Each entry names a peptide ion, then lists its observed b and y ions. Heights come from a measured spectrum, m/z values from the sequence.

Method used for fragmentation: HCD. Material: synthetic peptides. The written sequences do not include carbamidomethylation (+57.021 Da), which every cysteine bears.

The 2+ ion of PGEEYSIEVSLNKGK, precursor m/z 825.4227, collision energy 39
147.1128	13	y1
155.0815	82	b2
204.1343	33	y2
284.1241	100	b3
332.2292	33	y3
413.1667	71	b4
446.2722	33	y4
559.3562	14	y5
576.2300	17	b5
646.3882	32	y6
663.2620	11	b6
745.4567	13	y7
776.3461	4	b7
874.4993	11	y8
905.3887	9	b8
987.5833	7	y9
1074.6154	13	y10
1237.6787	6	y11

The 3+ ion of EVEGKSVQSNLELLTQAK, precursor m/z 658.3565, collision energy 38
147.1128	41	y1
218.1499	37	y2
229.1183	23	b2
346.2085	30	y3
358.1609	4	b3
447.2562	100	y4
560.3402	72	y5
586.3013	7	b11 2+
630.3093	8	b6
673.4243	79	y6
729.3777	6	b7
802.4669	61	y7
857.4363	6	b8
878.4598	7	b16 2+
915.5510	19	y8
1029.5939	5	y9
1058.5112	7	b10
1116.6259	12	y10
1244.6844	4	y11

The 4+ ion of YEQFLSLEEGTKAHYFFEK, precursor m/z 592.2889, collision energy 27
147.1128	23	y1
293.1132	39	b2
421.1718	21	b3
423.2238	6	y3
452.8909	5	y11 3+
533.5999	11	y13 3+
562.6105	26	y14 3+
568.2402	22	b4
570.2922	12	y4
600.3052	15	y15 3+
614.3115	52	y10 2+
649.3280	16	y16 3+
678.8328	76	y11 2+
681.3243	27	b5
692.0142	7	y17 3+
733.3555	13	y5
743.3541	100	y12 2+
768.3563	13	b6
799.8961	35	y13 2+
843.4121	100	y14 2+
870.4145	6	y6
899.9542	28	y15 2+
941.4516	7	y7
973.4883	13	y16 2+

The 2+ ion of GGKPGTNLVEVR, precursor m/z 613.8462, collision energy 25
115.0502	1	b2
175.1190	4	y1
243.1452	31	b3
274.1874	22	y2
340.1979	5	b4
397.2194	2	b5
403.2299	4	y3
412.7349	1	b9 2+
477.2562	1	b10 2+
492.7773	43	y9 2+
498.2671	2	b6
502.2984	4	y4
556.8248	18	y10 2+
585.3355	2	y11 2+
612.3100	1	b7
615.3824	3	y5
725.3940	1	b8
729.4254	3	y6
824.4625	2	b9
830.4730	2	y7
887.4945	7	y8
953.5051	7	b10
984.5472	100	y9
1052.5735	1	b11

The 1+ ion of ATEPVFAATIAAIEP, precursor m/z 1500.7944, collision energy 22
716.3614	28	b7
787.3985	22	b8
1001.5302	53	b10
1072.5674	56	b11
1143.6045	100	b12
1256.6885	92	b13
1385.7311	83	b14

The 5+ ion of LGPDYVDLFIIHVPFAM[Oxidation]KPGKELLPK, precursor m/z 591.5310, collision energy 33
147.1128	9	y1
171.1128	7	b2
244.1656	100	y2
268.1656	1	b3
357.2496	7	y3
364.2393	28	y6 2+
383.1925	21	b4
441.2764	13	y8 2+
491.2829	19	y13 3+
505.3239	4	y9 2+
524.3057	1	y14 3+
546.2559	55	b5
569.9920	25	y15 3+
578.8416	3	y10 2+
599.3763	2	y5
607.6867	15	y16 3+
614.3601	9	y11 2+
645.3814	18	y17 3+
687.8943	5	y12 2+
694.4042	41	y18 3+
732.0989	7	y19 3+
736.4207	89	y13 2+
760.3512	33	b7
770.4412	17	y20 3+
784.4927	3	y7
785.9549	20	y14 2+
790.4296	2	b14 2+
803.4640	2	y21 3+
854.4844	18	y15 2+
873.4352	7	b8
881.5455	35	y8
896.1608	1	y23 3+
911.0264	8	y16 2+
967.5684	3	y17 2+
1009.6404	3	y9
1020.5037	1	b9
1041.1027	2	y18 2+
1156.6759	1	y10
1227.7130	1	y11
1471.8341	5	y13

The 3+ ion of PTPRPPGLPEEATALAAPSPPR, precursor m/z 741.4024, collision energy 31
175.1190	7	y1
199.1077	26	b2
272.1717	3	y2
277.1583	12	y5 2+
312.6768	3	y6 2+
352.1979	10	b7 2+
369.2245	11	y3
408.7400	3	b8 2+
452.2616	6	b4
456.2565	6	y4
457.2664	4	b9 2+
521.7877	5	b10 2+
553.3093	100	y5
586.3090	18	b11 2+
621.8275	25	b12 2+
624.3464	59	y6
672.3513	22	b13 2+
695.3835	81	y7
703.3886	3	b7
703.8674	2	y14 2+
707.8699	28	b14 2+
764.4119	14	b15 2+
799.9305	11	b16 2+
808.4676	41	y8
816.4727	35	b8
835.4490	4	b17 2+
879.5047	24	y9
885.9729	2	y18 2+
980.5524	20	y10
1012.5498	20	y20 2+
1042.5680	5	b10
1051.5895	7	y11
1063.0736	3	y21 2+
1171.6106	4	b11
1180.6321	4	y12
1242.6477	5	b12
1414.7325	3	b14